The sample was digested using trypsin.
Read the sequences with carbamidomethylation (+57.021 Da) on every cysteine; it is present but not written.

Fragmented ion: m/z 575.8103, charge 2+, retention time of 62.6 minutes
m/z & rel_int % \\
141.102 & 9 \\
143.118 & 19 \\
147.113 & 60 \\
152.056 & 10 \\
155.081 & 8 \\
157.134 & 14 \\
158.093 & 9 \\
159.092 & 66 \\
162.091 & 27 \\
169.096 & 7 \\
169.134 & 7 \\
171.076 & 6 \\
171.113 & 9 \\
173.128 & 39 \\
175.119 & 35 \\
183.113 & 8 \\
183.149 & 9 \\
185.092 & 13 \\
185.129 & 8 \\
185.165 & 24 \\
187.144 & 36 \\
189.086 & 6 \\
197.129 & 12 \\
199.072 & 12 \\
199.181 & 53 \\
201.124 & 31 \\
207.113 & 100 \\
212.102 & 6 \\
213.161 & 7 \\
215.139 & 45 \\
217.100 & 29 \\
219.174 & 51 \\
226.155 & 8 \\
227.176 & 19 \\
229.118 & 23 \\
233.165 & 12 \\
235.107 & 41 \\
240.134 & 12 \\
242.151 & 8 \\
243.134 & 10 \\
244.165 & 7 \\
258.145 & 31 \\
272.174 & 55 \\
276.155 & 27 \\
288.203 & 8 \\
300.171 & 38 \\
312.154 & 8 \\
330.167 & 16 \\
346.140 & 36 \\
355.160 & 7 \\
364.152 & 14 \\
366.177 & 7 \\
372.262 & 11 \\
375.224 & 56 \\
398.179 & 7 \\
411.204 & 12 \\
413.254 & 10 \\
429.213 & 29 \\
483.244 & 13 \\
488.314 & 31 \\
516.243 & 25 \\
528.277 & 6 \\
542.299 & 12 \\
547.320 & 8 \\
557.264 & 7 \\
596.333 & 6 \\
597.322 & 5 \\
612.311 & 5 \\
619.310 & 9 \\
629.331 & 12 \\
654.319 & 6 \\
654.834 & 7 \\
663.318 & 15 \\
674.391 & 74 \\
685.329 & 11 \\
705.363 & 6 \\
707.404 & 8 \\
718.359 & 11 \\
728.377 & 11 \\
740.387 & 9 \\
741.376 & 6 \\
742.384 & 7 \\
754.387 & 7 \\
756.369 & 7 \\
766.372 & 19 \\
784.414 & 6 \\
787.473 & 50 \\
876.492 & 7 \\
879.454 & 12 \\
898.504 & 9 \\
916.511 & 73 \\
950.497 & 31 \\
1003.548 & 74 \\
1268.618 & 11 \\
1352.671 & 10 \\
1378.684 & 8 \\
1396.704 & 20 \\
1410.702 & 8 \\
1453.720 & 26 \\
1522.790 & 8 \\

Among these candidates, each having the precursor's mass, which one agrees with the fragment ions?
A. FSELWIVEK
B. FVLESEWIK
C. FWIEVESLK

A, FSELWIVEK.

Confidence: firm
What each peak is: {"147.113": "y1", "159.092": "Imm-W", "207.113": "a2", "217.100": "b2-H2O", "235.107": "b2", "258.145": "y2-H2O", "276.155": "y2", "312.154": "int SEL-H2O", "330.167": "int SEL", "346.140": "b3-H2O", "364.152": "b3", "375.224": "y3", "411.204": "int ELW-H2O", "413.254": "int LWI", "429.213": "int ELW", "488.314": "y4", "516.243": "int SELW", "542.299": "int ELWI", "663.318": "b5", "674.391": "y5", "787.473": "y6", "898.504": "y7-H2O", "916.511": "y7", "1003.548": "y8"}